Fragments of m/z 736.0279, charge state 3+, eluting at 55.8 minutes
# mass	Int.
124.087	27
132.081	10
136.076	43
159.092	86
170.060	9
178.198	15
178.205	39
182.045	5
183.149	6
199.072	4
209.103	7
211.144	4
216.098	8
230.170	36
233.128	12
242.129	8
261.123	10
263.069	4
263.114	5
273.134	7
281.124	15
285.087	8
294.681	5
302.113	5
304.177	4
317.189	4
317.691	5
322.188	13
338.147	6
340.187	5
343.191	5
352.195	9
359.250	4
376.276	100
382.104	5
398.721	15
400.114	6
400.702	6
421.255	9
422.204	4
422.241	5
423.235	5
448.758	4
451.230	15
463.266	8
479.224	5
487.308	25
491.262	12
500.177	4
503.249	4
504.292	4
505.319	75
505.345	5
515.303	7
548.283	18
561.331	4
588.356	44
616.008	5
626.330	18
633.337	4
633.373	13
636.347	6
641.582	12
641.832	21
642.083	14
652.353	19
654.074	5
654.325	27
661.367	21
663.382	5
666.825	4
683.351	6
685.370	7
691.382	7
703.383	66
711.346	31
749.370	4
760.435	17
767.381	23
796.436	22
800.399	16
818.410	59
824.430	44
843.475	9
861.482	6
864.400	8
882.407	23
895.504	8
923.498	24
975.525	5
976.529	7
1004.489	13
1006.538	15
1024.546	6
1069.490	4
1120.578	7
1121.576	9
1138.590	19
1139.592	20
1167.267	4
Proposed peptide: YPIEHGIITNWDDM[Oxidation]EK[TMT6plex]
Confidence: 99%
Runners-up: none close
Chemical formula: C96[13C]4H149N22[15N]O31S
Precursor error: +0.2 ppm
Neutral mass: 2205.062 Da
Residues whose order the peaks leave open: Y1-P2, I3-E4, H5-I8
Ion assignments: 136.076 = imm(Y); 159.092 = imm(W); 230.170 = tag ion; 233.128 = a2; 261.123 = b2; 340.187 = PIE internal; 359.250 = y1-NH3; 376.276 = y1; 421.255 = HGII internal; 487.308 = y2-H2O; 503.249 = b4; 505.319 = y2; 588.356 = y3-CH4SO; 652.353 = y3; 654.325 = b11-NH3²⁺; 703.383 = y4-CH4SO; 711.346 = b12-H2O²⁺; 749.370 = y4-H2O; 767.381 = y4; 818.410 = y5-CH4SO; 864.400 = y5-H2O; 882.407 = y5; 895.504 = a8; 923.498 = b8; 1004.489 = y6-CH4SO; 1006.538 = b9-H2O; 1024.546 = b9; 1120.578 = b10-H2O; 1121.576 = b10-H2O isotope; 1138.590 = b10; 1139.592 = b10 isotope

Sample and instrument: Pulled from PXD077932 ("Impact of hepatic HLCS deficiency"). The sample under study is from Mus musculus. Sample conditions: run type: fraction series; material: liver; genotype: Hlcs floxed; time: 24 h fasted; tmt mix: eGFP-injected control and iCre-injected Hlcs liver knockout; fraction: 19. Protease used: trypsin. Peptides were fragmented with HCD and the spectra were recorded on Orbitrap Fusion Lumos.